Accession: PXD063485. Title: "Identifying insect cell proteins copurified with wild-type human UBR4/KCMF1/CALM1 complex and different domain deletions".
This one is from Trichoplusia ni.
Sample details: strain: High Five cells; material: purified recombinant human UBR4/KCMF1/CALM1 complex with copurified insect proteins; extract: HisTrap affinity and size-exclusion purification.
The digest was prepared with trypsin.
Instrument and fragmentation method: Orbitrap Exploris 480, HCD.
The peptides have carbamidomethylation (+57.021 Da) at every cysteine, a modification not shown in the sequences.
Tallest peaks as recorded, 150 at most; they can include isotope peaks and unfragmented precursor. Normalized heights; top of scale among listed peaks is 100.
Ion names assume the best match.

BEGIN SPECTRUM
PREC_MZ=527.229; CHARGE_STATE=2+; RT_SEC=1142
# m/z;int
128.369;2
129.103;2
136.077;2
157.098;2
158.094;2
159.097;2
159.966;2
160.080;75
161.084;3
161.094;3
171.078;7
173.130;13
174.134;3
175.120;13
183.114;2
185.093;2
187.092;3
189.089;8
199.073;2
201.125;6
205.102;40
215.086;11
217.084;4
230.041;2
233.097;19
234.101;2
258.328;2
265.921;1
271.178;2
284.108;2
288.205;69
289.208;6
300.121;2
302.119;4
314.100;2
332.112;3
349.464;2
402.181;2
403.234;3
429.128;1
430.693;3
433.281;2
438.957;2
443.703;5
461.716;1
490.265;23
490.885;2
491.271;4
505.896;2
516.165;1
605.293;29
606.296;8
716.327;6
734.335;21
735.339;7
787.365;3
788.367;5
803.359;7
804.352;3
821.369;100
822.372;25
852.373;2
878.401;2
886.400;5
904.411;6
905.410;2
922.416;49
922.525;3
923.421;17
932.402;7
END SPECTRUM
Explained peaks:
y1 175.120
y2 288.205
y3 403.234
y4 490.265
y5 605.293
y6 734.335
y7 821.369
y8 922.416
y8^2+ 461.716
b2 233.097
y1-NH3 158.094
y2-NH3 271.178
y6-H2O 716.327
y7-H2O 803.359
y7-H2O^2+ 402.181
y8-H2O 904.411
b2-H2O 215.086
b3-H2O 302.119
a2 205.102
internal-TS-CO 161.094
internal-TS-H2O 171.078
internal-TS 189.089
internal-SE-H2O 199.073
internal-SE 217.084
internal-SED-H2O 314.100
internal-SED 332.112
b2 isotope 234.101
y2 isotope 289.208
y4 isotope 491.271
y5 isotope 606.296
y6 isotope 735.339
y7 isotope 822.372
y8-H2O isotope 905.410
y8 isotope 923.421
Putative IDs:
#1 MTSEDSDLR, 99%
Mods: none | Theoretical neutral mass: 1052.4444 Da | Explained intensity: 75% | Backbone bonds with an ion: 8 of 8 | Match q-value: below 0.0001 | Protein: Trafficking protein particle complex subunit 8 (LOC113496471, A0A7E5VT83) | Species: Trichoplusia ni | Precursor neutral mass: 1052.443 Da | Order not fixed by the main ion series: none